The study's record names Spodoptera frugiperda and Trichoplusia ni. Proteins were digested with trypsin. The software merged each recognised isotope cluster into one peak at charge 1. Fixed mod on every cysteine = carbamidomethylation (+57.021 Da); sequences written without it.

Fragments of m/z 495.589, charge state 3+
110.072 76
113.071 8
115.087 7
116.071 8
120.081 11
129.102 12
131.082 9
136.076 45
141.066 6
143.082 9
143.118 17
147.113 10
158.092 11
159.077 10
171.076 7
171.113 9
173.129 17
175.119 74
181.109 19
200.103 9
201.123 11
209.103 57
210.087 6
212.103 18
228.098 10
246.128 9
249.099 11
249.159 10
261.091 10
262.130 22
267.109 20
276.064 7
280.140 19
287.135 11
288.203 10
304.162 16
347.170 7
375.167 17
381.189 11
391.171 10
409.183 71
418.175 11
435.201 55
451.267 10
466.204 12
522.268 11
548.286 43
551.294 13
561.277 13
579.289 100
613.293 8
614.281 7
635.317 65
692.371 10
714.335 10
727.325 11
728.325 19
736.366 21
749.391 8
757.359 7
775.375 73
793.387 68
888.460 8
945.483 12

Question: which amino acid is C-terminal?
That is arginine (R).

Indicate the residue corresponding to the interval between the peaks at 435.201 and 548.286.
Spacing 113.085 -> leucine or isoleucine (L/I), residue mass 113.084.

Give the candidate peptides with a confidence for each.
HAAEIGLGTSLMER 0.99

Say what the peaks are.
175.12 [y1], 304.16 [y2], 435.20 [y3], 548.29 [y4], 635.32 [y5], 736.37 [y6], 793.39 [y7], 209.10 [b2], 280.14 [b3], 409.18 [b4], 522.27 [b5], 579.29 [b6], 692.37 [b7], 749.39 [b8], 158.09 [y1-NH3], 287.14 [y2-NH3], 418.18 [y3-NH3], 775.38 [y7-H2O], 888.46 [y8-H2O], 945.48 [y9-H2O], 262.13 [b3-H2O], 391.17 [b4-H2O], 561.28 [b6-H2O], 181.11 [a2], 381.19 [a4], 551.29 [a6], 115.09 [AA-CO internal], 131.08 [GT-CO internal], 141.07 [GT-H2O internal], 143.08 [AA internal], 143.12 [IG-CO internal], 159.08 [GT internal], 171.11 [IG internal], 173.13 [SL-CO internal], 201.12 [SL internal], 261.09 [ME internal], 110.07 [imm(H)]

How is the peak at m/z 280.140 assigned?
The ion at m/z 280.140 is b3, corresponding to the first 3 residues (HAA), charge 1+.

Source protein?
RNA helicase (LOC118275766, A0A9R0DQG3, Spodoptera frugiperda), residues 617 to 630 (other genes whose proteins hold it: 1).

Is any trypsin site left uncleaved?
Zero.